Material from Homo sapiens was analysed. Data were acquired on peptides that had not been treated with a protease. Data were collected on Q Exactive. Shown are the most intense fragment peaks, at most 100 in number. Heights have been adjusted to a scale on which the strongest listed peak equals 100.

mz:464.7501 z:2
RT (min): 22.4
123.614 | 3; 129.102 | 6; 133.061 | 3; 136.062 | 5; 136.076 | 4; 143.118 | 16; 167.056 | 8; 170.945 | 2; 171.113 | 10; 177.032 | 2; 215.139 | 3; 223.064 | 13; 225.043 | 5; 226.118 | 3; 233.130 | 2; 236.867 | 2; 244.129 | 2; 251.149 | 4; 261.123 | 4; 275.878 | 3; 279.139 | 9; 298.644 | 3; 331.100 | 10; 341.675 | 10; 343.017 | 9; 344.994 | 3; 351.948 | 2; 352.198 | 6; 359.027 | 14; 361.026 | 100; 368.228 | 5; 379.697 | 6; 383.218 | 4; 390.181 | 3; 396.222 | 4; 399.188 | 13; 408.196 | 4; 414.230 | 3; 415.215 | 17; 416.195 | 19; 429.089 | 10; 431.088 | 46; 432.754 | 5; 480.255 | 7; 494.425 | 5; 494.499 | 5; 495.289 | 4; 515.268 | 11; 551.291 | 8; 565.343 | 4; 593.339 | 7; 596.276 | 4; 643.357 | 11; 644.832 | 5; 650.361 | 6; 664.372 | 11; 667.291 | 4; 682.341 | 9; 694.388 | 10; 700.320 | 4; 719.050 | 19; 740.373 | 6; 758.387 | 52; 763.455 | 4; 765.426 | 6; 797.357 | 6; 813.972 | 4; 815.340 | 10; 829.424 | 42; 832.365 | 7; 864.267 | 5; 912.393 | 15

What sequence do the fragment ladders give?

The neutral mass is 927.486 Da for the 2+ precursor at m/z 464.7501.

y series, read from the C-terminus, beginning at water plus a proton (19.018):
y2 279.139: +260.121 = maybe L/I + M(+15.99), or P + Y; order not shown
y3 416.195: +137.056 = H
y4 515.268: +99.073 = V
y5 643.357: +128.089 = K
y6 758.387: +115.030 = D
y7 829.424: +71.037 = A
Subtract the last y ion from the whole peptide (MH+): 99.07 = V

The b series is read from the N-terminus and starts from a proton (1.007):
b2 171.113: +170.106 = maybe A + V, or G + L/I; order not shown
b4 414.230: +243.117 = maybe D + K, or G + W, or R + S; order not shown
b6 650.361: +236.131 = maybe H + V; order not shown
b7 763.455: +113.094 = L/I
What is left from the last b ion to MH+ less water: 147.03 = M(+15.99)

VADKVHLM[+15.9949] matches; calculated mass 927.485 Da. Caveat: nothing in these steps tells L from I.

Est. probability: 0.99
Fragment matches: 279.139 (y2), 416.195 (y3), 515.268 (y4), 643.357 (y5), 758.387 (y6), 379.697 (y6++), 829.424 (y7), 415.215 (y7++), 171.113 (b2), 414.230 (b4), 650.361 (b6), 763.455 (b7), 215.139 (y2-CH4SO), 352.198 (y3-CH4SO), 694.388 (y6-CH4SO), 740.373 (y6-H2O), 765.426 (y7-CH4SO), 383.218 (y7-CH4SO++), 396.222 (b4-H2O), 495.289 (b5-H2O), 143.118 (a2), 432.754 (precursor-CH4SO++), 480.255 (internal DKVH)